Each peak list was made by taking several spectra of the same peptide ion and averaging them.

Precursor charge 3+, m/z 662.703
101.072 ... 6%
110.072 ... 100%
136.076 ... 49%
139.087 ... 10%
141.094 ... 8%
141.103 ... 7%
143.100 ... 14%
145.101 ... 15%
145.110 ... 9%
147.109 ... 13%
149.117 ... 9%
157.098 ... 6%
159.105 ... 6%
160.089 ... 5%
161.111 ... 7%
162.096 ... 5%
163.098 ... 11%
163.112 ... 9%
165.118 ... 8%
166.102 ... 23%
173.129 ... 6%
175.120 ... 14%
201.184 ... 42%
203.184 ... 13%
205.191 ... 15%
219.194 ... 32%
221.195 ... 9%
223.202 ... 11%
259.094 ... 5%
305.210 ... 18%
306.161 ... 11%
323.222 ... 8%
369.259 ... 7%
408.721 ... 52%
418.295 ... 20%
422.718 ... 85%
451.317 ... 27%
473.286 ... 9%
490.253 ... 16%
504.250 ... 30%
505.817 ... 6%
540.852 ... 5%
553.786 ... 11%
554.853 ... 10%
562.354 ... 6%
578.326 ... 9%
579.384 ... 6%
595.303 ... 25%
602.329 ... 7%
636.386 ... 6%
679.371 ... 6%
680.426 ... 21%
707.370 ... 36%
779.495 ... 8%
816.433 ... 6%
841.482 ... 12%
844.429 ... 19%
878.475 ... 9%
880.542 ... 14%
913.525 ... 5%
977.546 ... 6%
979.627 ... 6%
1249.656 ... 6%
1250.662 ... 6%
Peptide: [+304.2054]-IC[+57.0215]EHYVTVTQK[+304.2054]
Confidence: confident
Could also be: none
Modified residues: an iTRAQ 8-plex tag on the N-terminus, carbamidomethylation on C2 and an iTRAQ 8-plex tag on K11
Calculated mass: 1985.0866 Da
Species: Escherichia coli
Residues whose order the peaks leave open: none
Fragment matches:
* 101.072 = imm(Q)
* 110.072 = imm(H)
* 136.076 = imm(Y)
* 305.210 = tag ion
* 418.295 = b1
* 422.718 = b4^2
* 451.317 = y1
* 504.250 = b5^2
* 553.786 = b6^2
* 562.354 = y2-NH3
* 578.326 = b2
* 579.384 = y2
* 595.303 = b7-H2O^2
* 679.371 = a3
* 680.426 = y3
* 707.370 = b3
* 779.495 = y4
* 816.433 = a4
* 844.429 = b4
* 880.542 = y5

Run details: Sample from Escherichia coli. The spectra were recorded with HCD fragmentation.